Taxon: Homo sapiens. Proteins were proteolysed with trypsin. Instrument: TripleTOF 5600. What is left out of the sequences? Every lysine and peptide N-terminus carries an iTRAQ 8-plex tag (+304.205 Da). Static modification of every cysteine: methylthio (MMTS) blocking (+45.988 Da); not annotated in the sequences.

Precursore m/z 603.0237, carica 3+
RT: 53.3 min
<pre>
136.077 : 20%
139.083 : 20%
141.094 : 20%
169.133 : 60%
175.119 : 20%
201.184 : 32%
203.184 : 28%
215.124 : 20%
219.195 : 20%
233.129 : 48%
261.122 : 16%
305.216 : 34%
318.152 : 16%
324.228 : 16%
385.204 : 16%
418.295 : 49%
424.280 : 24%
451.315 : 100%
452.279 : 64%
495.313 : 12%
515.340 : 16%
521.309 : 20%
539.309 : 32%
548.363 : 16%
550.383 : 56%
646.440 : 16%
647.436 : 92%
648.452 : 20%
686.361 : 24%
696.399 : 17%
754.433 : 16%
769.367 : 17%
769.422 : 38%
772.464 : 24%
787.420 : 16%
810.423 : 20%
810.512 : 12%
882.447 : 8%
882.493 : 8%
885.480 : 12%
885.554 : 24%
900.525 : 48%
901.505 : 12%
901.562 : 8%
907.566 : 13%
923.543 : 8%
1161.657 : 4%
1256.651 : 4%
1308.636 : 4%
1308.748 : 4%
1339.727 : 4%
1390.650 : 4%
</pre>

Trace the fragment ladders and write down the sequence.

Precursor record: m/z 603.0237 | charge 3+ | neutral mass 1806.049 Da.

The y ions, taken from the C-terminus, build up from water plus a proton (19.018):
y1 451.315: +432.297 = K(+304.21)
y2 550.383: +99.068 = V
y3 647.436: +97.053 = P
y4 810.512: +163.076 = Y
y5 907.566: +97.054 = P
Delta mass, final y ion to intact peptide (MH+): 899.49 = an unassigned stretch

b ladder (N-terminus first), start = proton (1.007):
b1 452.279: +451.272 = F with the terminal +304.21
b2 539.309: +87.030 = S
b4 787.420: +248.111 = possibly F + T

Given the precursor mass, the b ion at 787.420 and the y ion at 907.566 break bonds that are 113.08 apart: L/I

Sequence with mass gaps: FS<gap 248.111>LPYPVK. L is written for L/I.

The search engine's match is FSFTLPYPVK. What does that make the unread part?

248.111: FT, 248.116 by calculation
Its calculated mass is 1806.054 Da, and the precursor gives 1806.049.

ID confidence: 99%
Annotation: 451.315 (y1 +K) | 550.383 (y2 +V) | 647.436 (y3 +P) | 324.228 (y3++) | 810.512 (y4 +Y) | 907.566 (y5 +P) | 452.279 (b1 +F) | 539.309 (b2 +S) | 787.420 (b4 +FT) | 900.525 (b5 +L) | 521.309 (b2-H2O) | 769.422 (b4-H2O) | 882.493 (b5-H2O) | 424.280 (a1) | 233.129 (internal PY-CO) | 261.122 (internal PY) | 136.077 (imm. Y)